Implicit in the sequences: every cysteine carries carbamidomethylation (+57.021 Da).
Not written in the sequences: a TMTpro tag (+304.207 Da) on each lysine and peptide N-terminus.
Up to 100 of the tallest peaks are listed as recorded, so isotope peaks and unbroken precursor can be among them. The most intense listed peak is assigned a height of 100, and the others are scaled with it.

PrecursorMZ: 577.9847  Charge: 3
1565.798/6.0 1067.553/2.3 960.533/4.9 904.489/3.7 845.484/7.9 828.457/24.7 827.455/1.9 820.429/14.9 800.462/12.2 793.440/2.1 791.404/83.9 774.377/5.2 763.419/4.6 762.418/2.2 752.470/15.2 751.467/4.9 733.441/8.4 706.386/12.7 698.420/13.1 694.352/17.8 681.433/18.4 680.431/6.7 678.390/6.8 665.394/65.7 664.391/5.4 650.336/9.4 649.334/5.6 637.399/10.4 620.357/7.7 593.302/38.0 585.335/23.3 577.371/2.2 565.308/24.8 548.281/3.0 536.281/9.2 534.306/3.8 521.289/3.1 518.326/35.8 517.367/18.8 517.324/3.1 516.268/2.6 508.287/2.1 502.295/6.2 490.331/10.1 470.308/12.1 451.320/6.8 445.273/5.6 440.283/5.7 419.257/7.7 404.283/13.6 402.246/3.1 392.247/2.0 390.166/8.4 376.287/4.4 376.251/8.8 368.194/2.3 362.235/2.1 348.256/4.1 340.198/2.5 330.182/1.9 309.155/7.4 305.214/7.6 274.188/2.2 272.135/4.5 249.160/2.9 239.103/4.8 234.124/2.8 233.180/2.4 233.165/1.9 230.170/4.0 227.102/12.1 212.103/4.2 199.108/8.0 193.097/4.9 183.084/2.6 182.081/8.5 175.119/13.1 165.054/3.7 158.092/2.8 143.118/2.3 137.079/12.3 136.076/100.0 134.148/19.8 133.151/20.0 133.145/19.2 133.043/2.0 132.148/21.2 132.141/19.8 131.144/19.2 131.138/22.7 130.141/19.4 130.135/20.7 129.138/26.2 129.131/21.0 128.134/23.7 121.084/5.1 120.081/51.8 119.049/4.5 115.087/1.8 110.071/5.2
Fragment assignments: 120.081 is Imm-F, 121.084 is Imm-F 13C, 128.134 is reporter, 129.131 is reporter, 129.138 is reporter, 130.135 is reporter, 130.141 is reporter, 131.138 is reporter, 131.144 is reporter, 132.141 is reporter, 132.148 is reporter, 133.145 is reporter, 133.151 is reporter, 134.148 is reporter, 136.076 is Imm-Y, 137.079 is Imm-Y 13C, 158.092 is y1-NH3, 175.119 is y1, 199.108 is int. PE-CO, 227.102 is int. PE, 272.135 is y2-NH3, 305.214 is intact tag, 362.235 is b1, 390.166 is int. PEY, 402.246 is y3, 419.257 is b2, 490.331 is a3, 518.326 is b3, 548.281 is y4-NH3, 565.308 is y4, 637.399 is a4, 665.394 is b4, 694.352 is y5, 774.377 is y6-NH3, 791.404 is y6, 800.462 is a5, 828.457 is b5, 904.489 is y7, 1067.553 is y8
Best match: GGVFYIPEYLNR 99%
Mods: only the fixed ones; Elemental formula: C76[13C]7H123N17[15N]2O21; Error: +0.4 ppm; Share of listed intensity explained: 66%; Bonds covered: 10 of 11; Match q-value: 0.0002; Protein: 5'-AMP-activated protein kinase catalytic subunit alpha-2 (Prkaa2, Q09137); Location: 228-239

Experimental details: This one is from Rattus norvegicus. Recorded for this sample: material: hippocampus; time: aged (70 weeks old at start); tmt mix: ethanol gavage and water gavage rats; fraction: 11. Digestion of the proteins employed trypsin. The experiment used Q Exactive HF as its mass spectrometer.